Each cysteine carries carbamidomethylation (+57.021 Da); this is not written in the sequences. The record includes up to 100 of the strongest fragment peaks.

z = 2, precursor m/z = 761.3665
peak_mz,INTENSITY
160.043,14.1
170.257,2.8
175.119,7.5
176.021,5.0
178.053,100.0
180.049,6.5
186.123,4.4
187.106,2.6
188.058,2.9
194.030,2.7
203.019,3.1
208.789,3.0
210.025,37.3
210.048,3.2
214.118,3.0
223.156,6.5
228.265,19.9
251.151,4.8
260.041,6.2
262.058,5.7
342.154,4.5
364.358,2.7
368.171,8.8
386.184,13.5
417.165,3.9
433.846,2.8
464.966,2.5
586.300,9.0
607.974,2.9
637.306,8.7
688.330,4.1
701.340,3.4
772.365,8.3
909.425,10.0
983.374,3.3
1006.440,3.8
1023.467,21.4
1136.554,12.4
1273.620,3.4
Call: FTHLNHADFTYR
ID confidence: 0.99
Theoretical neutral mass: 1520.7161 Da | Precursor error: +1.6 ppm | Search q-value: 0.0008 | Residues whose order the peaks leave open: F1-T2, A7-D8, F9-Y11
What each peak is: y8 = 1023.467 | b3 = 386.184 | y9 = 1136.554 | y7 = 909.425 | y4 = 586.300 | b3-H2O = 368.171 | y10²⁺ = 637.306 | y6 = 772.365 | y1 = 175.119 | y8-NH3 = 1006.440 | y10 = 1273.620

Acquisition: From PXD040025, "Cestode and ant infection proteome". The sample derives from Temnothorax nylanderi. Cleavage enzyme: trypsin. Peptides were fragmented with HCD and the spectra were recorded on Q Exactive HF.